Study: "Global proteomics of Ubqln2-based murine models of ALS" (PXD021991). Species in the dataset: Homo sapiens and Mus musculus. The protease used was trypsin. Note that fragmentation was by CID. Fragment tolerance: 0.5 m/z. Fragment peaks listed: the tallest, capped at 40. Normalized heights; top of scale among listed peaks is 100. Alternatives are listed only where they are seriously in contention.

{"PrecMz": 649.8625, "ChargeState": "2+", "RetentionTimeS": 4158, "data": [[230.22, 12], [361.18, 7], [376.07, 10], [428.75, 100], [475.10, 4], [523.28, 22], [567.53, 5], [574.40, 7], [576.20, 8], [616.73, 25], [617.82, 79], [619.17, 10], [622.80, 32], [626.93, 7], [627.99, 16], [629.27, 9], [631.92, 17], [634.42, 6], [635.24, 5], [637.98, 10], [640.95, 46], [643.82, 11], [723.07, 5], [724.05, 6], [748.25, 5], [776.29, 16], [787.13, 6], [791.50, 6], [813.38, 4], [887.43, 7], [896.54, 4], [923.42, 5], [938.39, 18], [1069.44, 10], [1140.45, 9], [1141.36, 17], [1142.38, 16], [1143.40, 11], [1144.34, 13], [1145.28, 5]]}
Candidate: (tmt)-MNTAEFK(tmt)
Probability: 95%
Mods: a TMT 6/10/11-plex tag on the N-terminus and a TMT 6/10/11-plex tag on K7; Molecular formula: C52[13C]8H97N11[15N]2O16S; Matched intensity: 25%
Peak identities: {"640.95": "prec-18^2", "523.28": "y2", "938.39": "y6", "776.29": "b5", "376.07": "y1", "629.27": "b4-18", "576.20": "b3", "361.18": "b1", "634.42": "y3-18", "923.42": "b6", "748.25": "a5", "475.10": "b2"}